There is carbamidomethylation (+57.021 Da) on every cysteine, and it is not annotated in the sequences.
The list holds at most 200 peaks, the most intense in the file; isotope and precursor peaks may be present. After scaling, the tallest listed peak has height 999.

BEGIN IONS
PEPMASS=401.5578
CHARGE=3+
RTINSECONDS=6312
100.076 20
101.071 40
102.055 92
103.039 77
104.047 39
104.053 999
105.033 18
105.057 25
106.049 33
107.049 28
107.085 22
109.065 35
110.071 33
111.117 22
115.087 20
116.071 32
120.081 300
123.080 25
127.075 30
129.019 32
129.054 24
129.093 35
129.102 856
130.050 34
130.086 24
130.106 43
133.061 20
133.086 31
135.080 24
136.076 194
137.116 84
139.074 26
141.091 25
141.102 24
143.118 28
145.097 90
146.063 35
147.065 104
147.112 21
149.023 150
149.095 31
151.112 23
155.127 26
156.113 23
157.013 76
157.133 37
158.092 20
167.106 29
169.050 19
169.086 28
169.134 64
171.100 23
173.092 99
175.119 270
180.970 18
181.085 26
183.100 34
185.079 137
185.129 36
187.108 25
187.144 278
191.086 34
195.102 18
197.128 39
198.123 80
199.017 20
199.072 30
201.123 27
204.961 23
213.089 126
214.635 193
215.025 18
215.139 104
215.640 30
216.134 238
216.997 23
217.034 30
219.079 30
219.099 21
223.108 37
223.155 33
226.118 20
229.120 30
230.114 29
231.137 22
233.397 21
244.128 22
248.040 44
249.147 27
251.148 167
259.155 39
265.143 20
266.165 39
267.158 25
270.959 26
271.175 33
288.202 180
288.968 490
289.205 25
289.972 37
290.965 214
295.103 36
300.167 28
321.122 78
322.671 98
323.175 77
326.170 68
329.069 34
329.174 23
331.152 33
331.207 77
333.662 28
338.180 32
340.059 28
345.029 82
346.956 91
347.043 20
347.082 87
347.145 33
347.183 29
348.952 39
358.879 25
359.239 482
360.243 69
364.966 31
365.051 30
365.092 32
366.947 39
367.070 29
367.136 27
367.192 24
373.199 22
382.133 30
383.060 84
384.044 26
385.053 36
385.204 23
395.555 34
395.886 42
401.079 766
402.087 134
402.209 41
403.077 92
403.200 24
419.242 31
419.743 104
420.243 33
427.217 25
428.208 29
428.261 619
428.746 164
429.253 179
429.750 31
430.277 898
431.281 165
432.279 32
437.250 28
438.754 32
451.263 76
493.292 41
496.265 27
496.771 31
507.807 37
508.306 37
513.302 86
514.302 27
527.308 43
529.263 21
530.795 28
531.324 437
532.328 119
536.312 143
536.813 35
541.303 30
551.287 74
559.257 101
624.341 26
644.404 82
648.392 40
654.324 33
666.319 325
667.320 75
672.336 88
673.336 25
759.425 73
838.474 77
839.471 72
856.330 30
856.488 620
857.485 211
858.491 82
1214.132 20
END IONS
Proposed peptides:
#1 MSKPDLTAALR	0.99
Modified residues: none | Elemental formula: C51H91N15O16S | Error: +2.2 ppm | Share of listed intensity explained: 36% | Taxon: Homo sapiens | Observed mass: 1201.652 Da
Identified fragments: {"175.12": "y1", "288.20": "y2", "359.24": "y3", "430.28": "y4", "531.32": "y5", "266.17": "y5 2+", "644.40": "y6", "759.43": "y7", "856.49": "y8", "428.75": "y8 2+", "536.31": "y10 2+", "219.08": "b2", "559.26": "b5", "672.34": "b6", "158.09": "y1-NH3", "271.18": "y2-NH3", "838.47": "y8-H2O", "419.74": "y8-H2O 2+", "527.31": "y10-H2O 2+", "654.32": "b6-H2O", "191.09": "a2", "395.56": "parent-H2O 3+", "395.89": "parent-NH3 3+", "226.12": "int(TAA-H2O)", "244.13": "int(TAA)", "326.17": "int(PDL)", "427.22": "int(PDLT)", "104.05": "imm M", "105.06": "imm M M+1", "289.21": "y2 M+1", "360.24": "y3 M+1", "420.24": "y8-H2O 2+ M+1", "431.28": "y4 M+1", "532.33": "y5 M+1", "536.81": "y10 2+ M+1", "673.34": "b6 M+1", "839.47": "y8-H2O M+1", "857.49": "y8 M+1", "858.49": "y8 M+2"}

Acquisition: Biological source: Homo sapiens. Experimental condition: material: prostate tissue (FFPE radical prostatectomy); extract: whole cell protein extract, SAX fractionated; method: Super-SILAC spike-in reference, Q Exactive. The fragments were produced by HCD.